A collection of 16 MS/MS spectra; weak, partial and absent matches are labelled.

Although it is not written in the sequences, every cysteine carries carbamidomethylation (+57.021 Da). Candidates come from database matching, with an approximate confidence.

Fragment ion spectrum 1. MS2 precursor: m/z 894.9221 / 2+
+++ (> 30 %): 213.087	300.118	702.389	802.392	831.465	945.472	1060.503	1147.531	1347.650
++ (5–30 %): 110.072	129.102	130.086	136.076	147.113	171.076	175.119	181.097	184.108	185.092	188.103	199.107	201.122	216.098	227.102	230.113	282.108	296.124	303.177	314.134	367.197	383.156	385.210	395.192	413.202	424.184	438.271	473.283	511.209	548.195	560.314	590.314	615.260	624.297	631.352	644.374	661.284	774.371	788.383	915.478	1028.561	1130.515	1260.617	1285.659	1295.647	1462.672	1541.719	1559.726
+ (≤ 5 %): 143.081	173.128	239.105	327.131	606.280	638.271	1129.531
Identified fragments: y12 (1147.531) | y10 (945.472) | y14 (1347.650) | internal PDS (300.118) | y11 (1060.503) | y8 (702.389) | internal PD (213.087) | y16 (1559.726) | y13 (1260.617) | y7 (631.352) | y1 (175.119) | y6 (560.314) | y15 (1462.672) | y3 (303.177) | internal PDS-H2O (282.108) | internal TPD (314.134) | internal TPD-H2O (296.124) | internal TP (199.107) | b3 (230.113) | y5 (473.283) | internal PD-CO (185.092) | b7-H2O (624.297) | internal ASG (216.098) | b5-H2O (424.184) | internal PDSL (413.202) | y12-NH3 (1130.515) | internal PDSLSD (615.260) | internal TP-H2O (181.097) | y16-H2O (1541.719) | b6-H2O (511.209) | internal SL (201.122) | internal SL-CO (173.128) | internal AA (143.081) | y12-H2O (1129.531)
Sequence: AGTPDSLSDNEAASGLGAR
Confidence in the match: high, 99%
Chemical formula: C71H117N23O31
Theoretical neutral mass: 1787.8286 Da
Mass error: +0.6 ppm
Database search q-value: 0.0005
Observed mass: 1787.830 Da

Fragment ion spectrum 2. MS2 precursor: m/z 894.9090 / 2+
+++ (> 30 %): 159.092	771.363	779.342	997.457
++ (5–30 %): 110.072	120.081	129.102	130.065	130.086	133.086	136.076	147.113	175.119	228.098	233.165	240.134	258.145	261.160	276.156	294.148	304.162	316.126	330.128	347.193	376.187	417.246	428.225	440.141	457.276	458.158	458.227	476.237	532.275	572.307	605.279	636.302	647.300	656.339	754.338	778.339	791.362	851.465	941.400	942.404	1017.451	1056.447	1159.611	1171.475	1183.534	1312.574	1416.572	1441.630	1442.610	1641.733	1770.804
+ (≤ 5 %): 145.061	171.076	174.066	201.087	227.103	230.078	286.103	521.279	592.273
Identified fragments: b7 (771.363) | b9 (997.457) | imm(W) (159.092) | y13-NH3^2 (779.342) | y1 (147.113) | b4 (428.225) | y1-H2O (129.102) | b6 (656.339) | y8 (1017.451) | y1-NH3 (130.086) | y2-H2O (258.145) | y3 (347.193) | b10 (1183.534) | y4 (476.237) | b7-NH3 (754.338) | y2 (276.156) | y6 (791.362) | y5 (605.279) | y4-H2O (458.227) | b11 (1312.574) | b12 (1441.630) | internal EEA (330.128) | internal PE (227.103) | internal EA (201.087) | b10^2 (592.273)
Sequence: RGVDIDDPEWEEAEK picked at isotope +1
Confidence in the match: high, 99%
Chemical formula: C76H114N20O30
Theoretical neutral mass: 1786.8010 Da
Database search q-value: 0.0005
Observed mass: 1787.803 Da (M+1 peak)

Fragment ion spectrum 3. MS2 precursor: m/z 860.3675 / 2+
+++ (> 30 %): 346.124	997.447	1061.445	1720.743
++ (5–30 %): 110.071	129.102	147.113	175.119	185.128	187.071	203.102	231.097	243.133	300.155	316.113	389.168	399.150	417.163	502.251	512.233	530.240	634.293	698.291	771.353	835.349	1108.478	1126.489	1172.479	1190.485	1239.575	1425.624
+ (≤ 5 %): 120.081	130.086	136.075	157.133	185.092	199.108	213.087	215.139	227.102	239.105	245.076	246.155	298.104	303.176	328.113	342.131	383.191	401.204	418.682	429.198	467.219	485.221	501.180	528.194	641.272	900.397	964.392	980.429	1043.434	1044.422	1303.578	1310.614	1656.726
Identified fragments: y8-CH4SO (997.447) | y8 (1061.445) | b3 (346.124) | b4 (417.163) | y9-CH4SO (1126.489) | b2 (231.097) | y6-CH4SO (771.353) | a2 (203.102) | y1 (175.119) | b5 (530.240) | b4-H2O (399.150) | y10-CH4SO (1239.575) | y9-H2O (1172.479) | y9 (1190.485) | b5-H2O (512.233) | y6 (835.349) | internal DAL (300.155) | y5-CH4SO (634.293) | y5 (698.291) | internal DA (187.071) | imm(H) (110.071) | internal EDA (316.113) | a5 (502.251) | internal AL (185.128) | a4 (389.168) | internal LE (243.133) | b2-H2O (213.087) | y7-CH4SO (900.397) | b3-H2O (328.113) | internal AL-CO (157.133) | internal ED (245.076) | y10 (1303.578) | internal EDAL (429.198) | y8-H2O (1043.434) | internal LE-CO (215.139) | b6-H2O (641.272) | y7 (964.392) | y8-NH3 (1044.422) | internal EP (227.102) | y11-CH4SO (1310.614) | internal EP-CO (199.108) | internal EDA-H2O (298.104) | y2 (246.155)
Sequence: TEDALEPEHSW[Dioxidation]M[Oxidation]AR
Confidence in the match: fairly high, 90%
Chemical formula: C71H106N20O28S
Theoretical neutral mass: 1718.7206 Da
Mass error: -0.1 ppm
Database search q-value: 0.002
Observed mass: 1718.720 Da

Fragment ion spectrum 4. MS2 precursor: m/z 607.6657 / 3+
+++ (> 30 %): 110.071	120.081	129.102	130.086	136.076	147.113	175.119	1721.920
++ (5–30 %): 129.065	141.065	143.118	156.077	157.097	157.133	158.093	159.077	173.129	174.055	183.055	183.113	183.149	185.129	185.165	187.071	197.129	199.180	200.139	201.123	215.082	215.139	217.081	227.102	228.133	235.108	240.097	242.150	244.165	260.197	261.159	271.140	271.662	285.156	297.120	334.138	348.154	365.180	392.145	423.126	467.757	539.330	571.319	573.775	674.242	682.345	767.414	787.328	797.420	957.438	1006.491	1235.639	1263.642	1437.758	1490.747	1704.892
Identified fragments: a2 (129.102) | y1 (147.113) | y17 (1721.920) | y1-NH3 (130.086) | y17-NH3 (1704.892) | b15 (1490.747) | b2 (157.097) | y14 (1437.758) | b3 (271.140) | y2 (260.197) | b10 (1006.491) | b13 (1263.642) | y12-H2O (1235.639) | internal GNL (285.156) | y15-NH3^2 (767.414)
Sequence: VGNLAIVVSDASVVQALK with a calcium ion in place of two protons (+37.947 Da); the site is not settled
Confidence in the match: fairly high, 90%
Observed mass: 1819.975 Da

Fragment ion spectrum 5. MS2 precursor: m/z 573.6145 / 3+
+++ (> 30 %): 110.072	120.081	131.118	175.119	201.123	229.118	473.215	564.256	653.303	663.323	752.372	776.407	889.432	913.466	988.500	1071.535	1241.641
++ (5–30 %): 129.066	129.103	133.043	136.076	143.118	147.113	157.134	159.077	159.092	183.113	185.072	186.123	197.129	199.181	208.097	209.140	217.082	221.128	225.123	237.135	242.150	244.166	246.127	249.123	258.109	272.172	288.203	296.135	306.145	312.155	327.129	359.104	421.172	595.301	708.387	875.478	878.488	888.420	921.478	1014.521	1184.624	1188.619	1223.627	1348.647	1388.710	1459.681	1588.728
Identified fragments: y6 (889.432) | imm(H) (110.072) | y1 (175.119) | y4 (653.303) | y5 (752.372) | y3-NH3 (473.215) | y7 (988.500) | b2 (242.150) | b2-NH3 (225.123) | y2 (272.172) | imm(Y) (136.076) | imm(C(cam)) (133.043) | y12-NH3 (1588.728) | y10 (1348.647) | y9 (1188.619) | imm(W) (159.092) | y11-H2O (1459.681)
Sequence: LQECSLVHVYW[Dioxidation]PR
Confidence in the match: fairly high, 90%
Chemical formula: C77H115N21O22S
Theoretical neutral mass: 1717.8246 Da
Mass error: -1.7 ppm
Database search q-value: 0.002
Observed mass: 1717.822 Da

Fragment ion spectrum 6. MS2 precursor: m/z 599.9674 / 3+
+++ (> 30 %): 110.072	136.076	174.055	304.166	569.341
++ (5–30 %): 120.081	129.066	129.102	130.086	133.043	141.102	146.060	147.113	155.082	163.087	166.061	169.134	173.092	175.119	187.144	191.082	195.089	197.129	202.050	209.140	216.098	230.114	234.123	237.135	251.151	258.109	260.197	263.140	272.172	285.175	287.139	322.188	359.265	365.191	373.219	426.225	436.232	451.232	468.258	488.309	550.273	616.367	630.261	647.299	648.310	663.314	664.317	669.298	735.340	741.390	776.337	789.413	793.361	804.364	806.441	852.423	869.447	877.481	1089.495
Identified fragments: imm(H) (110.072) | y1-H2O (129.102) | y1 (147.113) | b2 (251.151) | b6 (664.317) | y1-NH3 (130.086) | y7 (877.481) | b7 (793.361) | y2 (260.197) | b3 (365.191) | b7-NH3 (776.337) | y5 (616.367) | y6 (806.441) | b5 (550.273) | b4 (436.232) | y3 (359.265) | y4 (488.309) | y6-NH3 (789.413)
Sequence: IHNANNEQAW[Trp->Kynurenin]QEVLK
Confidence in the match: fairly high, 90%
Chemical formula: C77H120N24O26
Theoretical neutral mass: 1796.8806 Da
Mass error: -0.1 ppm
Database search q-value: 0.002
Observed mass: 1796.880 Da

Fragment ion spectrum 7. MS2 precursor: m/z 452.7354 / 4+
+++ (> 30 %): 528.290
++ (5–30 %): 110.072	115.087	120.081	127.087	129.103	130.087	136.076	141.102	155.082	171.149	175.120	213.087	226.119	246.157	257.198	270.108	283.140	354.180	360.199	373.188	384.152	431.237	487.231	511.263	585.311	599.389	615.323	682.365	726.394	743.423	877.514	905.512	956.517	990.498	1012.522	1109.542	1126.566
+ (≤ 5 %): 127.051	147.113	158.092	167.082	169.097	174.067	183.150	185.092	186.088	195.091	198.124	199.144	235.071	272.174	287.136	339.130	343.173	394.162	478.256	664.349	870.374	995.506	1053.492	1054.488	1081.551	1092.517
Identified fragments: y5 (528.290) | b2^2 (129.103) | y6 (585.311) | b10 (1126.566) | y4 (431.237) | imm(F) (120.081) | y1 (175.120) | internal PQ (226.119) | internal NPN[Deamidated]G (384.152) | y7 (682.365) | internal PQFN (487.231) | b6 (743.423) | y3 (360.199) | b9 (1012.522) | internal PN[Deamidated] (213.087) | b6-NH3 (726.394) | internal PA-CO (141.102) | y5-NH3 (511.263) | internal PAN (283.140) | internal PG (155.082) | y2 (246.157) | internal PG-CO (127.087) | b10-NH3 (1109.542) | internal PN[Deamidated]G (270.108) | internal PQF (373.188) | b2 (257.198) | internal PANA (354.180) | y1-NH3 (158.092) | internal PA (169.097) | y3-NH3 (343.173) | internal AN (186.088) | internal PQ-CO (198.124) | internal PN[Deamidated]-CO (185.092) | b8^2 (478.256)
Sequence: KKPQFNPN[Deamidated]GNPGPANAR
Confidence in the match: fairly high, 95%
Chemical formula: C78H122N26O24
Theoretical neutral mass: 1806.9125 Da
Mass error: -0.0 ppm
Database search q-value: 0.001
Observed mass: 1806.912 Da

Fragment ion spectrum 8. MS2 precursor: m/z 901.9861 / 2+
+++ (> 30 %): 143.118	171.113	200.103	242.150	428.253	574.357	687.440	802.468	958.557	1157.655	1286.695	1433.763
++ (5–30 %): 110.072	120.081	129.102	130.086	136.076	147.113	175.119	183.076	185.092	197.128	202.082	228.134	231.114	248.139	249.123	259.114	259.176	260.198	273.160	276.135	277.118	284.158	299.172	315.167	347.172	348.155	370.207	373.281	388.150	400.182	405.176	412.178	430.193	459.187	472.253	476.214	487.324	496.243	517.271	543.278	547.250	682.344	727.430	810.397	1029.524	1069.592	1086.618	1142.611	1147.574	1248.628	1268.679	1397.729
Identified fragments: b2 (171.113) | internal AQ (200.103) | a2 (143.118) | y9 (958.557) | y11 (1157.655) | y6 (687.440) | y7 (802.468) | y12 (1286.695) | y13 (1433.763) | internal LSNI (428.253) | y5 (574.357) | b3 (242.150) | y10-NH3 (1069.592) | y2 (260.198) | y1 (147.113) | internal FE (277.118) | imm(F) (120.081) | internal FEA (348.155) | b4 (370.207) | y4 (487.324) | y1-H2O (129.102) | internal AQF (347.172) | y10 (1086.618) | internal LSN (315.167) | y1-NH3 (130.086) | internal AQFE (476.214) | internal VAQ (299.172) | internal QF (276.135) | y12-H2O (1268.679) | internal QF-CO (248.139) | internal DLSN (430.193) | y3 (373.281) | internal NI (228.134) | internal QFE (405.176) | internal QGVD (400.182) | internal SN (202.082) | internal FE-CO (249.123)
Sequence: AVAQFEAQGVDLSNIIK
Confidence in the match: high, 99%
Chemical formula: C80H131N21O26
Theoretical neutral mass: 1801.9574 Da
Mass error: +0.1 ppm
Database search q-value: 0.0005
Observed mass: 1801.958 Da

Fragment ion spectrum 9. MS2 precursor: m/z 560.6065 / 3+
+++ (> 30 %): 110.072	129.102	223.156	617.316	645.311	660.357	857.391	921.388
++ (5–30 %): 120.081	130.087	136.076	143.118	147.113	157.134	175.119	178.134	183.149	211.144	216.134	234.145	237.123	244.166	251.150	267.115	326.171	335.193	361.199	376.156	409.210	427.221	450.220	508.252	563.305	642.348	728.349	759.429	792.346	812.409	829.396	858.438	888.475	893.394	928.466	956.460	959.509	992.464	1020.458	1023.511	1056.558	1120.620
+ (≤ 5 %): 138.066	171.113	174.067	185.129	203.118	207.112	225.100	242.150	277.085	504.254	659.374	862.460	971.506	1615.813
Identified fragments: imm(H) (110.072) | y6 (660.357) | b5 (645.311) | a5 (617.316) | b7 (921.388) | y1-H2O (129.102) | a2 (223.156) | b7-CH4SO (857.391) | internal EVP (326.171) | b6 (792.346) | y1 (147.113) | b2 (251.150) | y3 (335.193) | b6-CH4SO (728.349) | y1-NH3 (130.087) | b8 (1020.458) | b4 (508.252) | internal PI-CO (183.149) | b8-CH4SO (956.460) | y2 (234.145) | y4 (450.220) | a8 (992.464) | a7 (893.394) | b3-H2O (361.199) | internal PI (211.144) | y7 (759.429) | y6-H2O (642.348) | internal PIDT (427.221) | y2-H2O (216.134) | internal M[Oxidation]EV (376.156) | y8 (888.475) | y5 (563.305) | y9-CH4SO (971.506) | internal M[Oxidation]E (277.085) | internal IQ (242.150)
Sequence: HIQEHM[Oxidation]EVPIDTSK
Confidence in the match: high, 99%
Chemical formula: C71H114N20O25S
Theoretical neutral mass: 1678.7985 Da
Mass error: -0.5 ppm
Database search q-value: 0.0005
Observed mass: 1678.798 Da

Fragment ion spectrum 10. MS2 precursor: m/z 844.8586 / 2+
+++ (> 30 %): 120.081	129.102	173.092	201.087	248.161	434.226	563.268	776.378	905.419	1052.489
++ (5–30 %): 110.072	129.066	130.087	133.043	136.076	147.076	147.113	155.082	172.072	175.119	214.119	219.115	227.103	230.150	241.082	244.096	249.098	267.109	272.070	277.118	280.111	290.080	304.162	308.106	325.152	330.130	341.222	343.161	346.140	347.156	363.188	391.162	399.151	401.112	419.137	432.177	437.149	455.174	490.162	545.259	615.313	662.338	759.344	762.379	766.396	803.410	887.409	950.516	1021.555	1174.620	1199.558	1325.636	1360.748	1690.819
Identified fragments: b2 (201.087) | a2 (173.092) | imm(F) (120.081) | y2 (248.161) | y9 (1052.489) | y1-H2O (129.102) | y8 (905.419) | y5 (563.268) | y4 (434.226) | y7 (776.378) | internal CF-CO (280.111) | internal EC (290.080) | y10 (1199.558) | b3 (330.130) | imm(C(cam)) (133.043) | y1 (147.113) | y3 (363.188) | internal ECF-H2O (419.137) | internal EC-H2O (272.070) | y6 (662.338) | internal CF (308.106) | internal CFF (455.174) | internal FEN (391.162) | y1-NH3 (130.087) | internal ENV (343.161) | y8-H2O (887.409) | y2-H2O (230.150) | internal FE (277.118) | y5-H2O (545.259) | internal NV (214.119) | internal ENV-H2O (325.152) | internal ECF (437.149) | b4 (490.162)
Sequence: AEECFFENVEADTK
Confidence in the match: high, 99%
Chemical formula: C72H105N17O28S
Theoretical neutral mass: 1687.7036 Da
Mass error: -0.5 ppm
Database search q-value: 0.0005
Observed mass: 1687.703 Da

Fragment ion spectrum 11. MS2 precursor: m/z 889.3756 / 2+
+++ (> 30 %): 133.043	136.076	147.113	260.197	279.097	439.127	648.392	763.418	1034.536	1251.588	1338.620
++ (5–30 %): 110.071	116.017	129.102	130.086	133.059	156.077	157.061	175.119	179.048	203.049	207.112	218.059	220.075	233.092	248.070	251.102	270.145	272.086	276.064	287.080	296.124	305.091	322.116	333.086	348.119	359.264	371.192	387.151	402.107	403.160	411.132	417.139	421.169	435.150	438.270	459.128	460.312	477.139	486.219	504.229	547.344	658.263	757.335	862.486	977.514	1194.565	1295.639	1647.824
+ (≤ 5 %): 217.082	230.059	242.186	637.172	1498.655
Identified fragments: imm(Y) (136.076) | imm(C(cam)) (133.043) | y10 (1034.536) | b2 (279.097) | y12 (1251.588) | y2 (260.197) | y1 (147.113) | y6 (648.392) | y7 (763.418) | b3 (439.127) | y13 (1338.620) | a2 (251.102) | y8 (862.486) | y11 (1194.565) | y1-H2O (129.102) | internal CS (248.070) | internal CSG (305.091) | y5 (547.344) | y1-NH3 (130.086) | internal CS-CO (220.075) | y4 (460.312) | internal DC (276.064) | y3 (359.264) | y9 (977.514) | internal GDVD (387.151) | internal CSG-H2O (287.080) | internal CGD (333.086) | a3 (411.132) | internal GC (218.059) | y2-H2O (242.186) | internal CS-H2O (230.059) | y14 (1498.655) | internal DT (217.082)
Sequence: YDCSGCGDVDTSTVIK picked at isotope +1
Confidence in the match: high, 99%
Chemical formula: C71H113N19O30S2
Theoretical neutral mass: 1775.7342 Da
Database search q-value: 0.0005
Observed mass: 1776.737 Da (M+1 peak)

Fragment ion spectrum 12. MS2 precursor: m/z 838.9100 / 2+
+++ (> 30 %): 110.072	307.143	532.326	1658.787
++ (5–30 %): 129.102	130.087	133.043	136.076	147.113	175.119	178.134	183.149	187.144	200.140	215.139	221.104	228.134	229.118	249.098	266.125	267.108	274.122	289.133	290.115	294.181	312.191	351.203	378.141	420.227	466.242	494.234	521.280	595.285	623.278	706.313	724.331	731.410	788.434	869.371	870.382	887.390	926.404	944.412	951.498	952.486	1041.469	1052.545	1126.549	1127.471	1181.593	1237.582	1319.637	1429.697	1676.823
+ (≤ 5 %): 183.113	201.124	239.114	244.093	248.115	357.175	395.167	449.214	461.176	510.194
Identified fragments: y2 (307.143) | imm(H) (110.072) | b8 (944.412) | y4 (521.280) | y7 (788.434) | y1-H2O (129.102) | y1 (147.113) | b5 (623.278) | y9 (1052.545) | y3 (420.227) | internal HE-H2O (249.098) | b4 (494.234) | a4 (466.242) | imm(C(cam)) (133.043) | y1-NH3 (130.087) | b6 (724.331) | b11-H2O (1237.582) | internal HE (267.108) | b7 (887.390) | y2-H2O (289.133) | y10 (1181.593) | b6-H2O (706.313) | y2-NH3 (290.115) | internal PIT-H2O (294.181) | y6 (731.410) | imm(Y) (136.076) | b8-H2O (926.404) | a5 (595.285) | internal QH (266.125) | internal IC (274.122) | internal IT-CO (187.144) | y12-NH3 (1429.697) | b9 (1041.469) | b7-H2O (869.371) | b2 (229.118) | y8 (951.498) | internal PIT (312.191) | internal IT (215.139) | b3 (357.175) | a2 (201.124) | internal DQ (244.093) | internal DQHE (510.194) | internal HE-CO (239.114) | internal QHE (395.167)
Sequence: LDQHETYGPITICK picked at isotope +2
Confidence in the match: fairly high, 90%
Chemical formula: C73H115N19O24S
Theoretical neutral mass: 1673.8083 Da
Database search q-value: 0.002
Observed mass: 1675.805 Da (M+2 peak)

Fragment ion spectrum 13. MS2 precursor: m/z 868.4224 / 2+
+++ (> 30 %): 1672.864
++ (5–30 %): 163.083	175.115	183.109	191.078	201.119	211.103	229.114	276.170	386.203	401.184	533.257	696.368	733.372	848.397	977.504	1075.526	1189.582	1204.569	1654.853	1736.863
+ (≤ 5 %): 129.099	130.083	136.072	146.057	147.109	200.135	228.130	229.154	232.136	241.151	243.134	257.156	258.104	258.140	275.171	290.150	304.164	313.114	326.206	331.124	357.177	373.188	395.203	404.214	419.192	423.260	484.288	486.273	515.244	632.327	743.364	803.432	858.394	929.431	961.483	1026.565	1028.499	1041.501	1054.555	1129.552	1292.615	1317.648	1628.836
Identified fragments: b3-H2O (401.184) | y4 (533.257) | y7 (848.397) | y10 (1204.569) | y3-H2O (386.203) | y9 (1075.526) | y6 (733.372) | y2 (275.171) | b3 (419.192) | y8 (961.483) | y5 (632.327) | y4-H2O (515.244) | y3 (404.214) | y11 (1317.648)
Sequence: EVW[Trp->Kynurenin]IENLDTVEEQK
Confidence in the match: fairly high, 90%
Chemical formula: C75H118N18O29
Theoretical neutral mass: 1734.8312 Da
Mass error: -0.6 ppm
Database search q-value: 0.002
Observed mass: 1734.830 Da

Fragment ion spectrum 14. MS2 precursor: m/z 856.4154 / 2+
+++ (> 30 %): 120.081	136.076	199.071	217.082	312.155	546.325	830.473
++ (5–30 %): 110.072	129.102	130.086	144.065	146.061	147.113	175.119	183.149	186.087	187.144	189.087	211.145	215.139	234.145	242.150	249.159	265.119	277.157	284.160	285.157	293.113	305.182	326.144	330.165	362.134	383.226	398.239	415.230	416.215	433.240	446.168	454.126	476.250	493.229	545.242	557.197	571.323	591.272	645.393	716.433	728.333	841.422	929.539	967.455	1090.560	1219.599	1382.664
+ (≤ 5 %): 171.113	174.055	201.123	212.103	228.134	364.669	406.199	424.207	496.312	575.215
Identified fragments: b3-H2O (312.155) | imm(Y) (136.076) | y5 (546.325) | b2 (217.082) | b2-H2O (199.071) | y4 (433.240) | b3 (330.165) | y10 (1090.560) | y11 (1219.599) | y3 (305.182) | internal YE (293.113) | internal LY-CO (249.159) | y1-H2O (129.102) | y1 (147.113) | y2 (234.145) | internal YE-CO (265.119) | y6 (645.393) | y7 (716.433) | a2 (189.087) | y12 (1382.664) | y4-NH3 (416.215) | internal LQ (242.150) | y4-H2O (415.230) | internal LY (277.157) | y1-NH3 (130.086) | internal CVN[Deamidated]A (446.168) | internal TL-CO (187.144) | internal TL (215.139) | b4 (493.229) | internal AV (171.113) | internal LYE (406.199)
Sequence: DTLYECVN[Deamidated]AVLQASK
Confidence in the match: very low, 35%
Observed mass: 1710.816 Da

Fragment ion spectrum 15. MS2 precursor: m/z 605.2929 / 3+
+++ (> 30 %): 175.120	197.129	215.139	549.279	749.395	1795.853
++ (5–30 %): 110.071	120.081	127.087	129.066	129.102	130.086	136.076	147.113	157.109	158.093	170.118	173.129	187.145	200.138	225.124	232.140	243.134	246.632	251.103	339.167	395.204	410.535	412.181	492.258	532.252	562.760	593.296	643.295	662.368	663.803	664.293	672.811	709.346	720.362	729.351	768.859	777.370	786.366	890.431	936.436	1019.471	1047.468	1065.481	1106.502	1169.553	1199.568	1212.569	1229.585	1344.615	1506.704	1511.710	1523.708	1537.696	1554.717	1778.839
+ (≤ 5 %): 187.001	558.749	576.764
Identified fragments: a2 (215.139) | y5 (549.279) | y1 (175.120) | y7 (749.395) | y14-NH3 (1554.717) | y4 (492.258) | b9-H2O (1047.468) | b9 (1065.481) | y14^2 (786.366) | b3-H2O (339.167) | imm(Y) (136.076) | y12^2 (672.811) | y6 (662.368) | y12 (1344.615) | b2 (243.134) | y4^2 (246.632) | y3 (395.204) | y1-H2O (157.109) | y2 (232.140) | y14-H2O^2 (777.370) | y1-NH3 (158.093) | y5-NH3 (532.252) | y12-NH3^2 (664.293) | b8 (936.436) | b2-H2O (225.124) | y13^2 (729.351) | y12-H2O^2 (663.803)
Sequence: EINLDSILESLGPYGR plus a calcium ion in place of two protons (+37.947 Da), site not determined
Confidence in the match: fairly high, 90%
Observed mass: 1812.857 Da

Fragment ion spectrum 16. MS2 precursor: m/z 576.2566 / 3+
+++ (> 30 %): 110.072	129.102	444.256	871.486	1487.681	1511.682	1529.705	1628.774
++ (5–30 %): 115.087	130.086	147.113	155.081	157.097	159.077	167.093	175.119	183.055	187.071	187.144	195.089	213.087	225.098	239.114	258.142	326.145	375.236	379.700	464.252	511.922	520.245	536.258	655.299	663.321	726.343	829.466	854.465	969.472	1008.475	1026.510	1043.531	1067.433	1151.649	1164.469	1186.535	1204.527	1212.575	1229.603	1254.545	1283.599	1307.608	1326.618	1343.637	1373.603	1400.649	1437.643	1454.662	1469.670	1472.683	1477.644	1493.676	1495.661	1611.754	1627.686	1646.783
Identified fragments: y14-H3PO4 (1529.705) | a2 (129.102) | y7-H3PO4 (871.486) | y4-H3PO4 (444.256) | y12-H3PO4 (1343.637) | y1 (175.119) | b2 (157.097) | b14-H3PO4 (1454.662) | y13-H3PO4 (1472.683) | y7 (969.472) | y9-H3PO4 (1043.531) | y14 (1627.686) | b12-H3PO4 (1254.545) | y11-H3PO4 (1229.603) | y3 (375.236) | a3 (258.142)
Sequence: VGENGEGDRRDS[Phospho]VTR
Confidence in the match: fairly high, 95%
Chemical formula: C63H108N25O30P
Theoretical neutral mass: 1725.7432 Da
Mass error: +2.8 ppm
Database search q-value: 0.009
Observed mass: 1725.748 Da

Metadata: The study's record names Spodoptera frugiperda and Trichoplusia ni. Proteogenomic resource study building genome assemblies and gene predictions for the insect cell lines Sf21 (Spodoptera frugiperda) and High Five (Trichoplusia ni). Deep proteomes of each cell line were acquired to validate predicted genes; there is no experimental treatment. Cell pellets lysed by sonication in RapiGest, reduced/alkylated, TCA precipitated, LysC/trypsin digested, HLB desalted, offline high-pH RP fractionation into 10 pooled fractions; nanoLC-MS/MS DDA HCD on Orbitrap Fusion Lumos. The proteins were cleaved with trypsin. Peaks come from MaxQuant's processed lists, in which most multiply charged fragments are given as 1+.